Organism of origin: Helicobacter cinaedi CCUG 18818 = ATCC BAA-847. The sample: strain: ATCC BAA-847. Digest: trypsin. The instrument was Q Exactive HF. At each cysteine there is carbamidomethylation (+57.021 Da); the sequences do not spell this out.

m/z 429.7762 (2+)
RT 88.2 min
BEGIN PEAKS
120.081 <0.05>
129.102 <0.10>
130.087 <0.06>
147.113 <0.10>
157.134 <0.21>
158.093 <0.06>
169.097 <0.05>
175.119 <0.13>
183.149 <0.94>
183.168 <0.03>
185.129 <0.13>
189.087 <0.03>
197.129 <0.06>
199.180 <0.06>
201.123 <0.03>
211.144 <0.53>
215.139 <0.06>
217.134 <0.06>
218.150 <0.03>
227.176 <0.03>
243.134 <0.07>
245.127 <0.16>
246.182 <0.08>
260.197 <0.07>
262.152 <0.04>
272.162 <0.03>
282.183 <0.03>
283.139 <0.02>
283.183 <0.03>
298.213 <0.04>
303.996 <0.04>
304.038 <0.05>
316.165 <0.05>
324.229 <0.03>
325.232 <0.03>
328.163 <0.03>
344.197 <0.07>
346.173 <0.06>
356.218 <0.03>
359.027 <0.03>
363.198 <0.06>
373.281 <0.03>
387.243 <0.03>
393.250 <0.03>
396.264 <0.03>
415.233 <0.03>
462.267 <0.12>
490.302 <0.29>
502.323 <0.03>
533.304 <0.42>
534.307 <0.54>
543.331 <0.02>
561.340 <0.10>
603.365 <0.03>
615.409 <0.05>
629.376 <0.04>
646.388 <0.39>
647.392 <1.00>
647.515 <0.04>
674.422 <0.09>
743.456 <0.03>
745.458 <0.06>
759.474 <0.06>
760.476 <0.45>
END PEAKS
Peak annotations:
ion	m/z
immonium F	120.08
y1-H2O	129.10
y1-NH3	130.09
y1	147.11
a2	157.13
b2	185.13
y2	246.18
b3	298.21
y3	393.25
y4	490.30
y5	561.34
y6	674.42
y7	745.46
Rank 1: LAIAPFVK, 0.99
Mods: none
Calculated monoisotopic mass: 857.5375 Da
Backbone bonds with an ion: 7 of 7
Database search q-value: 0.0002
Organism: Helicobacter cinaedi
Order not fixed by the main ion series: none